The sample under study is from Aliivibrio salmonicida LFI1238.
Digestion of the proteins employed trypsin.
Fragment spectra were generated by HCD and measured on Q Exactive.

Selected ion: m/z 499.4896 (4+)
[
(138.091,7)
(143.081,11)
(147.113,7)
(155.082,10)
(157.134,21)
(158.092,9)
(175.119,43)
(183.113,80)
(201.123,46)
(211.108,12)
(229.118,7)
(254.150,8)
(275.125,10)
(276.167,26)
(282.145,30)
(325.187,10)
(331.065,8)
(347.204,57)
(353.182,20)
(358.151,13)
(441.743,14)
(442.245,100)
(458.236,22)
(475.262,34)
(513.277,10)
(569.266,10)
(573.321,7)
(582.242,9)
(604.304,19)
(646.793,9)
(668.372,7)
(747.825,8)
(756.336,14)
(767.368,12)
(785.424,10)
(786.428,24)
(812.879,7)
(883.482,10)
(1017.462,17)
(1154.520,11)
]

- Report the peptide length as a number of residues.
  Residue count: 17.

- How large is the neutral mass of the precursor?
  Applying (m/z − 1.00728) × 4 yields 1993.929 Da.

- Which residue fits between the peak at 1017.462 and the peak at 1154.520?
  Observed 137.058, residue mass 137.059, matched to histidine (H).

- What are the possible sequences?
  1) EVAAIGYHHSYYEQATR [confident, 99%]

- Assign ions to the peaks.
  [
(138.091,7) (unassigned)
(143.081,11) (internal AA)
(147.113,7) (unassigned)
(155.082,10) (unassigned)
(157.134,21) (unassigned)
(158.092,9) (y1-NH3)
(175.119,43) (y1)
(183.113,80) (unassigned)
(201.123,46) (a2)
(211.108,12) (b2-H2O)
(229.118,7) (b2)
(254.150,8) (unassigned)
(275.125,10) (internal HH)
(276.167,26) (y2)
(282.145,30) (b3-H2O)
(325.187,10) (unassigned)
(331.065,8) (unassigned)
(347.204,57) (y3)
(353.182,20) (b4-H2O)
(358.151,13) (internal GYH)
(441.743,14) (unassigned)
(442.245,100) (unassigned)
(458.236,22) (y4-NH3)
(475.262,34) (y4)
(513.277,10) (unassigned)
(569.266,10) (unassigned)
(573.321,7) (unassigned)
(582.242,9) (unassigned)
(604.304,19) (y5)
(646.793,9) (unassigned)
(668.372,7) (unassigned)
(747.825,8) (y12-NH3++)
(756.336,14) (y12++)
(767.368,12) (y6)
(785.424,10) (unassigned)
(786.428,24) (unassigned)
(812.879,7) (y13++)
(883.482,10) (unassigned)
(1017.462,17) (y8)
(1154.520,11) (y9)
]

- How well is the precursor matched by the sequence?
  Compared with the calculated m/z (499.4893), the error amounts to +0.5 ppm.

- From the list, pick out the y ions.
  y1, y2, y3, y4, y5, y6, y8, y9, y12 and y13.

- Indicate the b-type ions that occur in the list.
  b2.

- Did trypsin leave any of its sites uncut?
  No missed sites.